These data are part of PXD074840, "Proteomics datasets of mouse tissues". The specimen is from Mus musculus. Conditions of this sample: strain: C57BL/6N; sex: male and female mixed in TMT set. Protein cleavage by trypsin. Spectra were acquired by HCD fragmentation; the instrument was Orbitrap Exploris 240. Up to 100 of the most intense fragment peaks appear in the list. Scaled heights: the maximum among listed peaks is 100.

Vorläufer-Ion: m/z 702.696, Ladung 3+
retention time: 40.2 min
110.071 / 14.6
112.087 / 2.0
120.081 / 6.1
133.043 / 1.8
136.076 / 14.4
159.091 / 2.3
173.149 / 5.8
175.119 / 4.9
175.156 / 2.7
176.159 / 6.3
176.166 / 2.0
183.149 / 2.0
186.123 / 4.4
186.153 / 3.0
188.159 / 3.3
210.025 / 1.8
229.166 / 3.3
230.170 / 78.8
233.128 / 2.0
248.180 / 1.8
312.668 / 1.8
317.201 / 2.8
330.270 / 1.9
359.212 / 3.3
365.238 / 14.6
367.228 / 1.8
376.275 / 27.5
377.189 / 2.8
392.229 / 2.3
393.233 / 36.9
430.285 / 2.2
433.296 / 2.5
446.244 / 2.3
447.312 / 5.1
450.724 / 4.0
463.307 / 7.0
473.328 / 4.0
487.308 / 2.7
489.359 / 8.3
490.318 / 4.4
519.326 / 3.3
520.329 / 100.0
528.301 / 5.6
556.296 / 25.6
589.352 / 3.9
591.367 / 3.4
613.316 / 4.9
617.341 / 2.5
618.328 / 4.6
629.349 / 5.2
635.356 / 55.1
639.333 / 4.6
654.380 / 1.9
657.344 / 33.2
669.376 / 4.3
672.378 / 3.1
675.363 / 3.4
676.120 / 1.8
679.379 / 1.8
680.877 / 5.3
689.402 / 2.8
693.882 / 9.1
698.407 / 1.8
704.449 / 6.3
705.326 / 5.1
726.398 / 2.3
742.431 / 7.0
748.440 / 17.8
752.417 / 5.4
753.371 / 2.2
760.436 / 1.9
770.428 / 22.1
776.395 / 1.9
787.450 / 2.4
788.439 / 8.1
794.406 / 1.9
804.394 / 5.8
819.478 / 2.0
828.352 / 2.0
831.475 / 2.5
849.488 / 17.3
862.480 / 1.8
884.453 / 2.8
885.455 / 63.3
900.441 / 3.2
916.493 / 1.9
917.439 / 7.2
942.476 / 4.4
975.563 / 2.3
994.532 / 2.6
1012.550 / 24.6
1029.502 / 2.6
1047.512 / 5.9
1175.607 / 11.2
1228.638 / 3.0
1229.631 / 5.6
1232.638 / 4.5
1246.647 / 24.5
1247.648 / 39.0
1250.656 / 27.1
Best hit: (tmt)-AHADEFPLTTDSSEK(tmt)
Match probability: 0.90
Monoisotopic mass: 2105.0683 Da | Matched intensity: 16% | Backbone bonds with an ion: 6 of 14 | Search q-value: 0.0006 | From protein: Metalloreductase STEAP4 (Steap4, Q923B6) | Residues: 4-18 | Species: Mus musculus | Observed mass: 2105.066 Da | Order not fixed by the main ion series: A1-D4, P7-T10, S12-E14
Annotated peaks:
- H immonium, 110.071
- F immonium, 120.081
- cleaved tag, 230.170
- b4 2+, 312.668
- y1, 376.275
- b5 2+, 377.189
- b6 2+, 450.724
- y2-H2O, 487.308
- y4, 679.379
- b5, 753.371
- y5-H2O, 776.395
- y5, 794.406
- b6, 900.441